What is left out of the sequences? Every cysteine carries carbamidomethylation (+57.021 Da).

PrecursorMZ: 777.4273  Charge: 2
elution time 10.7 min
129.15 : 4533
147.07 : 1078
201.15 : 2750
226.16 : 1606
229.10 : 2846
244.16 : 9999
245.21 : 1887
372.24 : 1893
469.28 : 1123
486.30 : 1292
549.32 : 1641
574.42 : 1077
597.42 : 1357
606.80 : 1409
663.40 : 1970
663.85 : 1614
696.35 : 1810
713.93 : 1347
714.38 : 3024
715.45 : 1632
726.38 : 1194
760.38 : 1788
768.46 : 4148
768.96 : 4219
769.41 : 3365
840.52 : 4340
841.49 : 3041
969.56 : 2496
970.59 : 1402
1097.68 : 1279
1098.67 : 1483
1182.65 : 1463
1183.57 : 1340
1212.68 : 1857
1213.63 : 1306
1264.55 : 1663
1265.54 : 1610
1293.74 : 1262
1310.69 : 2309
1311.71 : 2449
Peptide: EVLDKEPEELKPK (99%)
Molecular formula: C69H116N16O24; Mass error: +3.3 ppm; Share of listed intensity explained: 72%; Protein match: Chaperone protein DnaK (dnaK, A9A135); Protein's organism: Nitrosopumilus maritimus; Order not shown by the fragments: E1-V2, P7-L10
Annotated peaks: 129.15 -> y1-H2O; 147.07 -> y1; 201.15 -> a2; 226.16 -> y2-H2O; 229.10 -> b2; 244.16 -> y2; 372.24 -> y3; 549.32 -> y9^2; 597.42 -> y5-NH3; 606.80 -> y10^2; 663.40 -> y11^2; 696.35 -> b6-H2O; 714.38 -> b6; 715.45 -> b6 13C; 726.38 -> y6-NH3; 768.46 -> p-H2O^2; 840.52 -> y7; 841.49 -> y7 13C; 969.56 -> y8; 970.59 -> y8 13C; 1097.68 -> y9; 1182.65 -> b10; 1183.57 -> b10 13C; 1212.68 -> y10; 1213.63 -> y10 13C; 1293.74 -> b11-NH3; 1310.69 -> b11

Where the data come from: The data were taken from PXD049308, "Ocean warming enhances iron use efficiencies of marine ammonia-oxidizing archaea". Material from Nitrosopumilus maritimus SCM1 was analysed. Sample details: strain: SCM1; material: whole cells; medium: trace metal clean medium with 1 mM ammonia. Proteolysis: trypsin. What were the spectra measured on? Orbitrap Fusion. Fragments were measured at unit resolution, so match them within 0.5 m/z.